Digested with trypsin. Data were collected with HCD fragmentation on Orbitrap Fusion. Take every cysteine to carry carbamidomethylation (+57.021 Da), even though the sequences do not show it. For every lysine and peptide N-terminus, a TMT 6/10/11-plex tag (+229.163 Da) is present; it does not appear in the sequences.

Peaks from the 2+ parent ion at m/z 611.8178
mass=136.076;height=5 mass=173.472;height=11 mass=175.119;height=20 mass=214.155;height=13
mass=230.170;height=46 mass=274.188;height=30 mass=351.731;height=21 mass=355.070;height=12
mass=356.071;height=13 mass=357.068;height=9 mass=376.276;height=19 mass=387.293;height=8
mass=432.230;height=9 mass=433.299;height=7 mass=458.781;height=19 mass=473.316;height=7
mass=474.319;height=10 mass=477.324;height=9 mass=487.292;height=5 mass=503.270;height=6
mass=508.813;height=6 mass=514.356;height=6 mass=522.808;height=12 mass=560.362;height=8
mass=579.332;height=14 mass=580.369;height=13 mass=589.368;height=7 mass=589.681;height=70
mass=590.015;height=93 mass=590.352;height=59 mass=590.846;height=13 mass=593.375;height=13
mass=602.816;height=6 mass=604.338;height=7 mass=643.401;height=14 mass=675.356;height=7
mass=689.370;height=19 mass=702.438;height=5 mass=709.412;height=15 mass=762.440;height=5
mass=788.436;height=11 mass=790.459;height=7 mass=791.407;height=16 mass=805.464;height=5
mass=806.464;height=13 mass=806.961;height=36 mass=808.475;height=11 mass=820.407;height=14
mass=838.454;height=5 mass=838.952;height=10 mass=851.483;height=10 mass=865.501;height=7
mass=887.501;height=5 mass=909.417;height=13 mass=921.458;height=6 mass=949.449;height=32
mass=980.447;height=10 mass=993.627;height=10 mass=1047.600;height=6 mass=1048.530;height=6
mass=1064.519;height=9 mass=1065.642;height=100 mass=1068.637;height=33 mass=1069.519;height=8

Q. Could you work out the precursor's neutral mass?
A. 1221.621 Da = 2 × (m/z − 1.00728).

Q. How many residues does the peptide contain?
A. Number of residues: 9.

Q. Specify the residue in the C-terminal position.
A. R, arginine.

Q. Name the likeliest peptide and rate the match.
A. SDASVMEVR
P(correct): 0.99

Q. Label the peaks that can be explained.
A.
230.170 intact tag
949.449 b7
274.188 y2
175.119 y1
689.370 b5
791.407 y7
820.407 b6
432.230 b2
503.270 b3
602.816 precursor-H2O(2+)
1048.530 b8
921.458 a7

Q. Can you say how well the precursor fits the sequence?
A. The calculated m/z equals 611.8186; accordingly, the error equals -1.3 ppm.

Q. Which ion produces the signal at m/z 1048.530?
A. m/z 1048.530 is b8: the first 8 residues (SDASVMEV), charge 1+.